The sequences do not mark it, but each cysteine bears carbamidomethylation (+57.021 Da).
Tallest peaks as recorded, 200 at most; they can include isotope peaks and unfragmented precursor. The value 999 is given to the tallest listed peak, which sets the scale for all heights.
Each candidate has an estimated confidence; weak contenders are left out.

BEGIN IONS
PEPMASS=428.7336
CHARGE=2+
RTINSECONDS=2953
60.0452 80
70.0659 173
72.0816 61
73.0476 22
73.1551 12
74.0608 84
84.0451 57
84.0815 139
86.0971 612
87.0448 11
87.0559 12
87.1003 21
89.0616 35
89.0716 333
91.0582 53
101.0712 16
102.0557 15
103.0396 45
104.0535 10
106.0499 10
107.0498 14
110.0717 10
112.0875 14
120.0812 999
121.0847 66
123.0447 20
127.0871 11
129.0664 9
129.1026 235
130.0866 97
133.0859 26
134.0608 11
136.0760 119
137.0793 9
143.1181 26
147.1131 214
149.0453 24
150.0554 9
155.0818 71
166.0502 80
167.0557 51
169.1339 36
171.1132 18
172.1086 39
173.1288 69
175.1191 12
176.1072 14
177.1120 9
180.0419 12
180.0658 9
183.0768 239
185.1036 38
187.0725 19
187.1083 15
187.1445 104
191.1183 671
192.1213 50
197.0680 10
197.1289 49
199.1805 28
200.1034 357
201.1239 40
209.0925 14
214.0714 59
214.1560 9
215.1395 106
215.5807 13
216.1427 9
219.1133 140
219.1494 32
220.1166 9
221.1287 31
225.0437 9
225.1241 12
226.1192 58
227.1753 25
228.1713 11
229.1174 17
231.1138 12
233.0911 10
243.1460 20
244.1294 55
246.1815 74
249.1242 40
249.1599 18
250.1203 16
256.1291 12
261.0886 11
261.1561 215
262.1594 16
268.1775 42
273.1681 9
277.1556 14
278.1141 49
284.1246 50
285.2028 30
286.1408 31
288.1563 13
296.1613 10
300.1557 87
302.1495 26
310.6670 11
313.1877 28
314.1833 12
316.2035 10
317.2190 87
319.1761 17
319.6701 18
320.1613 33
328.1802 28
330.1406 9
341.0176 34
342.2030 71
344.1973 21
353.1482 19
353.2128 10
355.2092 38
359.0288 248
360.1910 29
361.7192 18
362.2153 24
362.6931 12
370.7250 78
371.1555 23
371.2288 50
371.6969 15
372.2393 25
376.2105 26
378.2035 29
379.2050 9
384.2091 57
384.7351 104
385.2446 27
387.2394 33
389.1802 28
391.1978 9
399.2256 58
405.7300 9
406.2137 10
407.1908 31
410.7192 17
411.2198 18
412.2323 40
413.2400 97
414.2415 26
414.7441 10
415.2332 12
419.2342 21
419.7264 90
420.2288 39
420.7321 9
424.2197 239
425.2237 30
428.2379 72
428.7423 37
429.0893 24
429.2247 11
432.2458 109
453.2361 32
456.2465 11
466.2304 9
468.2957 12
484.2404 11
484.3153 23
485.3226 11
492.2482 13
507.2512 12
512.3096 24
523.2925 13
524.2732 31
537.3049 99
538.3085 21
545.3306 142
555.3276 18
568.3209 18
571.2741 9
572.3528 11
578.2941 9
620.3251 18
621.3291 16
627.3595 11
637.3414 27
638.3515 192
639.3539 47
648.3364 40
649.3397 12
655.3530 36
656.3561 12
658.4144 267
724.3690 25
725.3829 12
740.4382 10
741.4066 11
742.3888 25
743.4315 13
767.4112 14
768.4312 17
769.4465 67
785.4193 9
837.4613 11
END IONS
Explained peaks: y1 +K (147.1131), y2 +N (261.1561), y3 +Y (424.2197), y4 +L (537.3049), y5 +T (638.3515), y6 +F (785.4193), b2 +AF (219.1133), b3 +T (320.1613), y1-H2O (129.1026), y1-NH3 (130.0866), y2-H2O (243.1460), y2-NH3 (244.1294), y3-NH3 (407.1908), y6-H2O (767.4112), y6-H2O++ (384.2091), b3-H2O (302.1495), b4-H2O (415.2332), b5-H2O (578.2941), a2 (191.1183), p-H2O++ (419.7264), internal TL-CO (187.1445), internal TL-H2O (197.1289), internal TL (215.1395), internal FT-CO (221.1287), internal FT-H2O (231.1138), internal FT (249.1242), internal LY-CO (249.1599), internal YN-CO (250.1203), internal LY (277.1556), internal YN (278.1141), internal TLY-H2O (360.1910), internal TLY (378.2035), internal LYN (391.1978), internal TLYN (492.2482), immonium T (74.0608), immonium K-NH3 (84.0815), immonium L/I (86.0971), immonium N (87.0559), immonium F (120.0812), immonium Y (136.0760), immonium L/I isotope (87.1003), immonium F isotope (121.0847), immonium Y isotope (137.0793), a2 isotope (192.1213), internal TL isotope (216.1427), b2 isotope (220.1166), y2 isotope (262.1594), internal TLY isotope (379.2050), p-H2O++ isotope (420.2288), p-H2O++ 2nd isotope (420.7321), y3 isotope (425.2237), y4 isotope (538.3085), y5 isotope (639.3539)
Best candidate: AFTLYNK
Match confidence: firm
Theoretical neutral mass: 855.4491 Da; Precursor mass error: +4.2 ppm; Intensity explained: 48%; Cleavages seen: 6 of 6; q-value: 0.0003; Protein match: Alpha-xylosidase (PBR_1772, D8DW61); Residues: 218-224; Taxon: Segatella baroniae

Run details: Origin (species): Segatella baroniae B14. Recorded for this sample: strain: B14; material: cells; medium: M2-B. Enzyme: trypsin. For these measurements the instrument was Q Exactive HF and fragmentation was done by HCD.